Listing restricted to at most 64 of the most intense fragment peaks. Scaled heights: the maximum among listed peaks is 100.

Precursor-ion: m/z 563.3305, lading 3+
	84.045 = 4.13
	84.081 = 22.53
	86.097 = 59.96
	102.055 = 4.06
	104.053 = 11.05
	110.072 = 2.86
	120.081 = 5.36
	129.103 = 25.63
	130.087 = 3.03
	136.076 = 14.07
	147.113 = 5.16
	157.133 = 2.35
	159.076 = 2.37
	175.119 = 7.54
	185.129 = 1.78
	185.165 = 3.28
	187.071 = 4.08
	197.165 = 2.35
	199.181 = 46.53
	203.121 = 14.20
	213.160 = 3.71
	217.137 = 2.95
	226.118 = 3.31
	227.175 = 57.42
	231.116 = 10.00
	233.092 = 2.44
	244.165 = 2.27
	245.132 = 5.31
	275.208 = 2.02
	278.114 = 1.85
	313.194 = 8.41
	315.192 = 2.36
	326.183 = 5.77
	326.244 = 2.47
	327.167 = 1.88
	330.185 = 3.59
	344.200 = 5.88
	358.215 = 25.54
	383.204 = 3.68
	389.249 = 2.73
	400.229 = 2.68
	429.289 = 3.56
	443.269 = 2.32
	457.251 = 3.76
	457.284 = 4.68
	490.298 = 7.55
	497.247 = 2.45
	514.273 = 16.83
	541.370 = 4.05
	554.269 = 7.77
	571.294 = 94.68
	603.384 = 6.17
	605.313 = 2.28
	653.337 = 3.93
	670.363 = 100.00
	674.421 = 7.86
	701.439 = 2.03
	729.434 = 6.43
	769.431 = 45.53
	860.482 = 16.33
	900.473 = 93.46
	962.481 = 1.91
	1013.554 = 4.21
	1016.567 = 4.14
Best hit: KIVLSMGVGEALTNKK (0.99)
Modified residues: none; Molecular formula: C74H134N20O22S; Calculated mass: 1686.9702 Da; Mass error: -0.3 ppm; Explained intensity: 23%; Bonds covered: 11 of 15; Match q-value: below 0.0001; Neutral mass: 1686.970 Da; Stretches of unproven order: K1-S5
Fragment ions: 86.10 = imm(L/I), 129.10 = y1-H2O, 84.08 = imm(K-NH3), 860.48 = y8, 104.05 = imm(M), 674.42 = y6, 490.30 = y4, 729.43 = b7, 603.38 = y5, 147.11 = y1, 1016.57 = y10, 84.05 = imm(E-H2O), 102.06 = imm(E), 541.37 = b5, 130.09 = y1-NH3, 389.25 = y3, 443.27 = b9²⁺, 701.44 = a7, 275.21 = y2
Further peaks fit a co-eluting peptide: IIMVVGGGGPAR (2+, m/z 563.82): 175.12 = y1, 227.18 = b2, 358.22 = b3, 400.23 = y4, 457.25 = y5, 457.28 = b4, 514.27 = y6, 571.29 = y7, 670.36 = y8, 769.43 = y9, 900.47 = y10, 1013.55 = y11

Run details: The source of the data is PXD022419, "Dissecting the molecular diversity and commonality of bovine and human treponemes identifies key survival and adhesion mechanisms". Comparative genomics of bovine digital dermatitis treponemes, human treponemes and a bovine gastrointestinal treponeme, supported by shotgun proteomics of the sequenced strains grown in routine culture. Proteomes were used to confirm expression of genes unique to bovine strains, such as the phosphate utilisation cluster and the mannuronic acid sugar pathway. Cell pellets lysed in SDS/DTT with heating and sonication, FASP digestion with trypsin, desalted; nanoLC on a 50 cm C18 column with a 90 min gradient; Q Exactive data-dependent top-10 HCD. The sample: organism: Treponema phagedenis; material: cell pellet. Enzyme used for proteolysis: trypsin. Instrument = Q Exactive.